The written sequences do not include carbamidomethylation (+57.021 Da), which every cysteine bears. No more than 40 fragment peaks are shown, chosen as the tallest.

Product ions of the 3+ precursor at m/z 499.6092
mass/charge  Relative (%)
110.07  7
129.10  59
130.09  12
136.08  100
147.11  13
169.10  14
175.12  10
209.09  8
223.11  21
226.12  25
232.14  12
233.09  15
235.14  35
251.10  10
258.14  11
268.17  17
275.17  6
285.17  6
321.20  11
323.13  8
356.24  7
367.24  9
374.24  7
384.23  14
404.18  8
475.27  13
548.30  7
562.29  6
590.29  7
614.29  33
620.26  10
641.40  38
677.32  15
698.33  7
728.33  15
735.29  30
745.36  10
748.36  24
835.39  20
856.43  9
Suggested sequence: RGAVDDNKPAVVQK, 99%
PTMs: none; Precursor mass error: -3.3 ppm; Matched intensity: 41%; Bond coverage: 8 of 13; From protein: Tetratricopeptide repeat protein (MXAN_4870, Q1D2U5); Protein positions: 834-847; Protein's organism: Myxococcus xanthus; Order not shown by the fragments: R1-A3, P9-V11
Peak identities:
129.10 y1-H2O
641.40 y6
614.29 b6
268.17 int(PAV)
728.33 b7
384.23 b4
147.11 y1
130.09 y1-NH3
321.20 y6^2
258.14 y2-NH3
856.43 b8
367.24 int(PAVV)
548.30 y10-H2O^2
374.24 y3
356.24 a4
285.17 b3
275.17 y2
562.29 b11^2

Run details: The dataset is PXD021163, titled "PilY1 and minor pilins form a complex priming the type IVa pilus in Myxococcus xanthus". Sample: Myxococcus xanthus DK 1622. Proteins were proteolysed with trypsin. Tandem mass spectra were obtained on Q Exactive.